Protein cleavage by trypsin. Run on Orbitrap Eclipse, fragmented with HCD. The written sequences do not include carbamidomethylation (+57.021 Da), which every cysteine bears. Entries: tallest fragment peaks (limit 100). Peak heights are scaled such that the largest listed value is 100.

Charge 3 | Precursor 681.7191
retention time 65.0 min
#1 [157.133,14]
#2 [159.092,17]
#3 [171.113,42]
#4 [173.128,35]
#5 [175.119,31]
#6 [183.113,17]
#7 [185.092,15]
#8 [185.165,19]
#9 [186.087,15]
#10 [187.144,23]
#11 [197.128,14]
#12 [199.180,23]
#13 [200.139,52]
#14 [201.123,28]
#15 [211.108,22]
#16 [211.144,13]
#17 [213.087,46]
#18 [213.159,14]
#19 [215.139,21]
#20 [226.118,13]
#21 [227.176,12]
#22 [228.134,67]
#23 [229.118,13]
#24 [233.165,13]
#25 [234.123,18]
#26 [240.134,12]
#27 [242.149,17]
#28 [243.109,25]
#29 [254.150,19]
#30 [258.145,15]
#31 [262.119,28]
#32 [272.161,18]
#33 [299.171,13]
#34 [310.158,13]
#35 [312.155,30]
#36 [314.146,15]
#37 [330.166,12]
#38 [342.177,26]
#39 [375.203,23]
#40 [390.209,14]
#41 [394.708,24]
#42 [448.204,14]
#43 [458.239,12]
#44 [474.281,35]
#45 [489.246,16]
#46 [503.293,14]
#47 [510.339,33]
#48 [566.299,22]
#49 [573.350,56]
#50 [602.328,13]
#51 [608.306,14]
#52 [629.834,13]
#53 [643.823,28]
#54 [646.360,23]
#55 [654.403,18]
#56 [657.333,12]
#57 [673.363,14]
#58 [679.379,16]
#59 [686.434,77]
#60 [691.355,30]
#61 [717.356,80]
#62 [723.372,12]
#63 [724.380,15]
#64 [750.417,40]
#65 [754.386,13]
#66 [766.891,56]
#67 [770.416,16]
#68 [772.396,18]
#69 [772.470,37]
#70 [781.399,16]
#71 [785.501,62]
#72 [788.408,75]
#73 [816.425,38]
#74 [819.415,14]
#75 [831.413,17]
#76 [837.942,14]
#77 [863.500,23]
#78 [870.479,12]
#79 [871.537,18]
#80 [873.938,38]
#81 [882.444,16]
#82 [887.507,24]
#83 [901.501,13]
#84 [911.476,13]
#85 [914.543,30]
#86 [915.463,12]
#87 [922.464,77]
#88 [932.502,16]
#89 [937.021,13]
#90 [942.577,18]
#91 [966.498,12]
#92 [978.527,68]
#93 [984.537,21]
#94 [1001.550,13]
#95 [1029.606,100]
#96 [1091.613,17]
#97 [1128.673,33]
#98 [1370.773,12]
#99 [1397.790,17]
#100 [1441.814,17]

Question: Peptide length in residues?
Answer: Residues: 18.

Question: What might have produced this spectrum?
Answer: {"VQNFIANQVSAVYVHLIK": 0.99}

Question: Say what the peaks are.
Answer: 187.144 is y3(2+); 200.139 is a2; 211.108 is b2-17; 228.134 is b2; 240.134 is internal VSA-18; 258.145 is internal VSA; 299.171 is internal IAN; 314.146 is internal ANQ; 342.177 is b3; 375.203 is internal NFI; 489.246 is b4; 510.339 is y4; 602.328 is b5; 673.363 is b6; 772.470 is y6; 871.537 is y7; 915.463 is b8; 942.577 is y8; 1029.606 is y9; 1128.673 is y10; 1370.773 is y12; 1441.814 is y13

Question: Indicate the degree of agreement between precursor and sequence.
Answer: Expected m/z 681.7177; deviation +2.0 ppm.